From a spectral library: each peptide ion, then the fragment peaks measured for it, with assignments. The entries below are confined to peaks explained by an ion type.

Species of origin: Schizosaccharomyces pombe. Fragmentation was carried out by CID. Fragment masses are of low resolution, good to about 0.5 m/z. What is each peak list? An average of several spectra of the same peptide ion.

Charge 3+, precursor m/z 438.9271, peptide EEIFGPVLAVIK
260.3|5.6 "y2+";272.3|14.3 "y5++";337.4|13.1 "b6++";354.2|29.6 "b3-H2O+";355.3|3.6 "b3-H2O+ isotope";359.4|19.6 "y3+";370.4|36.2 "y7++";386.7|10.5 "b7++";
399.0|100.0 "y8++";472.4|99.2 "y9++";478.9|9.3 "b9++";501.2|40.9 "b4-H2O+";528.9|36.9 "y10++";543.3|66.1 "y5+";544.4|15.2 "y5+ isotope";558.3|8.2 "b5-H2O+";
576.3|24.7 "b5+";642.5|18.4 "y6+";643.5|4.9 "y6+ isotope";673.4|19.8 "b6+";772.5|15.3 "b7+";773.5|3.7 "b7+ isotope";796.7|4.8 "y8+"
Confidence: 99%

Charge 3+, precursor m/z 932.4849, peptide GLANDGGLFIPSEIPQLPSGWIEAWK
646.3|2.7 "y5+";706.3|67.9 "y12++";845.2|10.1 "b9+";861.9|34.5 "b17++";870.8|4.4 "y15++";919.5|100.0 "y16++";958.4|39.7 "b10+";976.1|30.4 "y17++ or y8+";
1049.9|8.8 "y18++";1073.5|50.0 "y9+";1074.5|8.4 "y9+ isotope";1186.6|4.1 "y10+";1271.4|5.5 "b13+";1277.7|2.1 "y23++";1325.5|25.6 "b25++";1366.6|2.1 "b14-H2O+";
1384.5|46.8 "b14+";1385.5|10.9 "b14+ isotope";1411.6|27.6 "y12+";1412.6|5.8 "y12+ isotope";1609.7|2.7 "b16+";1722.8|5.1 "b17+"
Confidence: 99%

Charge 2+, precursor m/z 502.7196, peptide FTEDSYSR
175.2|8.6 "y1+";221.1|18.9 "a2+";249.1|16.0 "b2+";262.2|6.2 "y2+";360.3|6.7 "b3-H2O+";407.3|3.4 "y3-H2O+";425.2|17.1 "y3+";426.1|3.9 "y3+ isotope";
493.6|100.0 "p-H2O++";512.2|10.2 "y4+";627.4|33.0 "y5+";628.3|15.7 "y5+ isotope";756.4|90.1 "y6+";757.4|51.2 "y6+ isotope";857.4|8.0 "y7+"
Confidence: 99%

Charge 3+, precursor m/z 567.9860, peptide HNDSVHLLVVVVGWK
345.8|94.4 "b6++";390.3|13.0 "y3+";402.3|100.0 "b7++";458.9|71.0 "b8++";489.3|15.4 "y4+";508.4|62.1 "b9++";535.2|26.4 "b5-H2O+";536.2|10.5 "b5-H2O+ isotope";
558.1|56.2 "b10++";588.4|18.1 "y5+";607.5|24.7 "b11++";657.0|12.9 "b12++";668.3|10.3 "y12++";687.4|49.1 "y6+";688.4|15.9 "y6+ isotope";690.2|25.9 "b6+";
691.3|9.8 "b6+ isotope";726.1|11.4 "y13++";778.4|9.2 "b14++";783.1|27.8 "y14++";786.4|70.3 "y7+";787.6|24.5 "y7+ isotope";899.5|47.2 "y8+";900.6|22.0 "y8+ isotope";
1012.5|17.5 "y9+";1013.6|10.0 "y9+ isotope"
Confidence: 99%

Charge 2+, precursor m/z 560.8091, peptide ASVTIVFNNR
289.3|3.9 "y2+";403.2|21.8 "y3+";454.3|30.2 "b5-H2O+";472.3|18.6 "b5+";481.8|7.2 "y8++";525.4|14.2 "y9++";543.4|25.0 "a6+";550.3|60.8 "y4+";
551.6|60.0 "p-H2O++";571.3|4.5 "b6+";649.3|100.0 "y5+";700.4|10.7 "b7-H2O+";762.5|15.8 "y6+";863.5|13.9 "y7+"
Confidence: 99%